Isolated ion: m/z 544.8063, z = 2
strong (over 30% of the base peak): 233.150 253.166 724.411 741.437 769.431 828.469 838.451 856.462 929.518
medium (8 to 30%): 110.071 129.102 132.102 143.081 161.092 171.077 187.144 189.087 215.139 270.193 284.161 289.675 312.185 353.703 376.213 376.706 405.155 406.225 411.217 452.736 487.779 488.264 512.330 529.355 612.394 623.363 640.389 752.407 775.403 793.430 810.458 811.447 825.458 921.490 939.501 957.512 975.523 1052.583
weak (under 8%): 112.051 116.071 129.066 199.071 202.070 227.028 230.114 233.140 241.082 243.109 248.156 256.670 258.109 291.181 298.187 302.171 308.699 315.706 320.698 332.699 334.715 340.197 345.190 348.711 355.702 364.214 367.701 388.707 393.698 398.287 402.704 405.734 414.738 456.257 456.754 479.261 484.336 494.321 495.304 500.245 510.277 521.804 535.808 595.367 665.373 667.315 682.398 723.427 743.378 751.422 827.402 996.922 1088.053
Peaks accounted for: y1 at 132.102 | ST-CO internal at 161.092 | ST-H2O internal at 171.077 | ST internal at 189.087 | y2-H2O at 215.139 | QE-CO internal at 230.114 | y2 at 233.150 | NQ internal at 243.109 | b4-NH3 2+ at 248.156 | b2-NH3 at 253.166 | b4 2+ at 256.670 | QE internal at 258.109 | b2 at 270.193 | y3-H2O at 302.171 | b5-NH3 2+ at 312.185 | b5 2+ at 320.698 | b6-H2O 2+ at 376.213 | b6-NH3 2+ at 376.706 | b3 at 398.287 | b8 2+ at 479.261 | a4 at 484.336 | y8 2+ at 488.264 | b4-H2O at 494.321 | b4-NH3 at 495.304 | KNQE internal at 500.245 | b4 at 512.330 | a5 at 612.394 | b5-NH3 at 623.363 | b5 at 640.389 | a6 at 741.437 | b6-H2O at 751.422 | b6-NH3 at 752.407 | b6 at 769.431 | a7 at 828.469 | b7-H2O at 838.451 | b7 at 856.462 | a8 at 929.518 | b8-H2O at 939.501 | b8 at 957.512 | y8 at 975.523
Proposed sequence: IRKNQESTL
How sure: confident, 99%
Mods: none; Mass error: -0.5 ppm; Share of listed intensity explained: 61%; Backbone bonds with an ion: 8 of 8; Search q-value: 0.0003; Precursor neutral mass: 1087.598 Da; Stretches of unproven order: none

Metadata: The sample was prepared from Homo sapiens. The sample: material: lung tumor tissue; clinical group: non-small cell lung carcinoma; extract: MHC class I immunoprecipitation (W6/32), eluted peptides. The workflow contained no protease digestion step. Measurements were performed with orbitrap as the instrument.